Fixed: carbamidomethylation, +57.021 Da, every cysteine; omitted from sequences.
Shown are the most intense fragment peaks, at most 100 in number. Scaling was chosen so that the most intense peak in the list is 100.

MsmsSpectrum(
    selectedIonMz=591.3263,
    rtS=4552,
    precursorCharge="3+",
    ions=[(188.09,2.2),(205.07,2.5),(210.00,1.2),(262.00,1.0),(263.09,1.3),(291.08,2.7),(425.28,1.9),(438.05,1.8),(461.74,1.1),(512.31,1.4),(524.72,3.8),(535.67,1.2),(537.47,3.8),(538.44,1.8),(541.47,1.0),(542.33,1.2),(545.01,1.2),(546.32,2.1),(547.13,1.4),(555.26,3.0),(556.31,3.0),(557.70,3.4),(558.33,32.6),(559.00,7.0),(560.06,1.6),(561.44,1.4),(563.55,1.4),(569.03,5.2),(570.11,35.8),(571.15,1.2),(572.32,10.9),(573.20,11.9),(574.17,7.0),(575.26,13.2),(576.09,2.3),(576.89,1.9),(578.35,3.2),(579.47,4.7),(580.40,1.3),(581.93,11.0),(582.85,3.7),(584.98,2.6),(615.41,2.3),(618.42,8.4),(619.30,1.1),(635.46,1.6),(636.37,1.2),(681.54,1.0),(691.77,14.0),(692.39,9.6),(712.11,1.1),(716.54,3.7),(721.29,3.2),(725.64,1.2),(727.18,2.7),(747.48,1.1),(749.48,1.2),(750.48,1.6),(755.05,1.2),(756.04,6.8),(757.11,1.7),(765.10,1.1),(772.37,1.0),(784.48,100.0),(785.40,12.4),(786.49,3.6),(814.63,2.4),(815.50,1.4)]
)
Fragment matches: {"b2": 205.07, "y9^2": 569.03, "y15^3": 572.32, "y10^2 or b7-H2O": 618.42, "y11^2": 691.77, "y13^2": 756.04, "y14^2": 784.48}
Match: GM[+15.9949]GGAFVLVLYDEIK[+8.0142]K[+8.0142] 50%; else GM[+15.9949]GGAFVLVLYDELK[+8.0142]K[+8.0142] 50%
Leucine and isoleucine cannot be told apart here.
Precursor neutral mass: 1770.957 Da

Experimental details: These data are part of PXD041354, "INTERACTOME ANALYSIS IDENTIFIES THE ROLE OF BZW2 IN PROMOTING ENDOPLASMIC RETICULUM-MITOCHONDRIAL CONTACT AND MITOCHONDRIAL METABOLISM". Species of origin: Homo sapiens. Experimental condition: strain: HEK293; material: cells; genotype: stable BZW2 expression; extract: anti-FLAG immunoprecipitation. Peptides were produced with trypsin as the protease. Setup: Orbitrap Fusion, CID. Fragment masses are of low resolution, good to about 0.5 m/z.